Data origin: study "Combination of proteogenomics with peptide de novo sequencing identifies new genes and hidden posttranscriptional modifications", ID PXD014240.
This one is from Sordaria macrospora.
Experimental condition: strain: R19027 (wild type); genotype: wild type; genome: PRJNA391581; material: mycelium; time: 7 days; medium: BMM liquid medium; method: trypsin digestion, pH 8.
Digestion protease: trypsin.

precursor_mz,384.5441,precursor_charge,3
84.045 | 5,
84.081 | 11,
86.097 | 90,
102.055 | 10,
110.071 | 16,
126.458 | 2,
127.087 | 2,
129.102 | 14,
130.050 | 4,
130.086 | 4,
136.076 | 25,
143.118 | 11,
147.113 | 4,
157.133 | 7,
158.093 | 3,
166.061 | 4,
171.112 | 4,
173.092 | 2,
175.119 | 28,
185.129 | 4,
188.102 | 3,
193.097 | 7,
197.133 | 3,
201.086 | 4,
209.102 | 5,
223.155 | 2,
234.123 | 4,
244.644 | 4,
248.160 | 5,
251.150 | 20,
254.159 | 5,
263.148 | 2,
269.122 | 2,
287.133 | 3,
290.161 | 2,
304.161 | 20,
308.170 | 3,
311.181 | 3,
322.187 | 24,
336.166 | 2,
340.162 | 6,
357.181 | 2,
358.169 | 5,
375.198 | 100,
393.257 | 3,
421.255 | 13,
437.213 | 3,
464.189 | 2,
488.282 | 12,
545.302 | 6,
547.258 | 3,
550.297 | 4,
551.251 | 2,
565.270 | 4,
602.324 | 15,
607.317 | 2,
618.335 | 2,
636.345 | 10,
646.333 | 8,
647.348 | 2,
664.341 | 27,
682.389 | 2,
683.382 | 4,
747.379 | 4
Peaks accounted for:
* 175.119 = y1
* 304.161 = y2
* 375.198 = y3
* 188.102 = y3²⁺
* 488.282 = y4
* 244.644 = y4²⁺
* 545.302 = y5
* 602.324 = y6
* 251.150 = b2
* 322.187 = b3
* 421.255 = b4
* 550.297 = b5
* 607.317 = b6
* 664.341 = b7
* 158.093 = y1-NH3
* 287.133 = y2-NH3
* 358.169 = y3-NH3
* 646.333 = b7-H2O
* 223.155 = a2
* 393.257 = a4
* 636.345 = a7
* 143.118 = internal AV-CO
* 157.133 = internal LA-CO
* 171.112 = internal AV
* 173.092 = internal AE-CO
* 185.129 = internal LA
* 201.086 = internal AE
* 209.102 = internal HA
* 308.170 = internal HAV
* 437.213 = internal HAVE
* 84.045 = imm(E-H2O)
* 86.097 = imm(L/I)
* 102.055 = imm(E)
* 110.071 = imm(H)
Shortlist: {"IHAVEGGLAER": "confident, 99%"}
Mods: none
Formula: C49H82N16O16
Precursor error: +0.9 ppm
Intensity explained: 78%
Bond coverage: 9 of 10
Protein: Phenol 2-monooxygenase (SMACR_06784, A0A8S8ZNQ0)
Protein positions: 339-349
Measured neutral mass: 1150.610 Da